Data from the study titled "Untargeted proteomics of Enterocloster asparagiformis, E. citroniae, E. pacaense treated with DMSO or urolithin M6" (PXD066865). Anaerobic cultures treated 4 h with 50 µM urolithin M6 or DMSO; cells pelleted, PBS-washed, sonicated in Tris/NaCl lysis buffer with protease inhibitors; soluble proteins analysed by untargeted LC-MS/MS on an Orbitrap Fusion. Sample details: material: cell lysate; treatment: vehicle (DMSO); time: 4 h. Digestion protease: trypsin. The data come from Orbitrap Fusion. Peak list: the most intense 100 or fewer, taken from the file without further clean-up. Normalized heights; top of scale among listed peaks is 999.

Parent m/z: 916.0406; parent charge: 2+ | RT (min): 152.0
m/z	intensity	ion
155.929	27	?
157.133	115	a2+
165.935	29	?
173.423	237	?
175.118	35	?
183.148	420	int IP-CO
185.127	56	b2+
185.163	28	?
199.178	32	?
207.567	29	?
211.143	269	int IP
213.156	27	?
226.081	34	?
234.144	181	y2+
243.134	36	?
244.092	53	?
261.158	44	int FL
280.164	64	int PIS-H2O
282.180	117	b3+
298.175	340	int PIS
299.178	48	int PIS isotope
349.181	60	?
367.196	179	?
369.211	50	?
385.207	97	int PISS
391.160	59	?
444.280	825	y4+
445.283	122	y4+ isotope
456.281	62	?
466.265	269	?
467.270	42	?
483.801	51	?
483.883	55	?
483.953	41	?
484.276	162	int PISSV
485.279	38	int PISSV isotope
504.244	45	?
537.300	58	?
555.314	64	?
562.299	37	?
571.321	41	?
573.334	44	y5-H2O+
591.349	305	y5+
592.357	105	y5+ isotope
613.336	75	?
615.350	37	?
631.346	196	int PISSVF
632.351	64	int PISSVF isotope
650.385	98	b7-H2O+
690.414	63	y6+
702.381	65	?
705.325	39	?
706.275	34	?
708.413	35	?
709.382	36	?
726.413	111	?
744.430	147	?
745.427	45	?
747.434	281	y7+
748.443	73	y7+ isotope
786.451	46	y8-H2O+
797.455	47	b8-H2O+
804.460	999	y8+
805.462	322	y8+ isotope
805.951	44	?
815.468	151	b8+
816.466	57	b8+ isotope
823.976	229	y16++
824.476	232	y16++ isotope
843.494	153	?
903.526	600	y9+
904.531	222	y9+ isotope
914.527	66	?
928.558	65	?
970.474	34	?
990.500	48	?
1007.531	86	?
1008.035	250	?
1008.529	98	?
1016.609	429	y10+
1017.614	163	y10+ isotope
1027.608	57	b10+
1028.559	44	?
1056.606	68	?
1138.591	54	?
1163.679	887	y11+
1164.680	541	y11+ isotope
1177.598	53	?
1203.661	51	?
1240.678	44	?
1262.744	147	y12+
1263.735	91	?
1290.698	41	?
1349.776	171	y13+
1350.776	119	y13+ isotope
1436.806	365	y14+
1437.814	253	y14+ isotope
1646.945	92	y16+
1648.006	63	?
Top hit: AIPISSVFLVGGVFPISK (confident, 99%)
PTMs: none; Chemical formula: C89H143N19O22; Calculated mass: 1830.0655 Da; Mass error: +0.6 ppm; Backbone bonds with an ion: 14 of 17; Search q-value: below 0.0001; Protein: Anion transporter (ABID13_000134, A0AA41FBB3); Residues: 267-284